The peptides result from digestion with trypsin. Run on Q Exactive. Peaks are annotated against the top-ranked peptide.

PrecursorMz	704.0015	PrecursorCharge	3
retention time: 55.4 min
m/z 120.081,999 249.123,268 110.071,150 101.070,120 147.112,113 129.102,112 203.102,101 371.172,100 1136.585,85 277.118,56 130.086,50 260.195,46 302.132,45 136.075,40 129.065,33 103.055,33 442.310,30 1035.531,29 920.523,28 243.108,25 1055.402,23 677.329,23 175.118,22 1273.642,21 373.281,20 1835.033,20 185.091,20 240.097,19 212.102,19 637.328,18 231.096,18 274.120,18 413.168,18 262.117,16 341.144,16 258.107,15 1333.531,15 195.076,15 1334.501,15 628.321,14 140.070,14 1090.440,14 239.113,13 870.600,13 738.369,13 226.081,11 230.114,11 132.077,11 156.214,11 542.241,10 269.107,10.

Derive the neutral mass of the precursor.
2108.983 Da, from (m/z − 1.00728) × 3.

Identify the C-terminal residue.
K (lysine).

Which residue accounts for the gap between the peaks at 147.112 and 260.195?
The match is leucine or isoleucine (L/I): gap 113.083, residue mass 113.084.

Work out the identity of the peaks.
147.112: y1+
260.195: y2+
373.281: y3+
920.523: y8+
1035.531: y9+
1136.585: y10+
1273.642: y11+
637.328: y11++
738.369: y13++
277.118: b2+
129.102: y1-H2O+
130.086: y1-NH3+
628.321: y11-H2O++
249.123: a2+
203.102: int(TE-CO)
212.102: int(QT-H2O)
230.114: int(QT)
231.096: int(TE)
239.113: int(HT)
240.097: int(EQ-H2O)
243.108: int(NQ)
258.107: int(EQ)
262.117: int(FN)
269.107: int(MH)
302.132: int(TEA)
101.070: Imm-Q
110.071: Imm-H
120.081: Imm-F

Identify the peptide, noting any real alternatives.
FEQTEAMHTDSAFNQLLK - very strong

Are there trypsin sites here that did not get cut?
Missed sites: 0.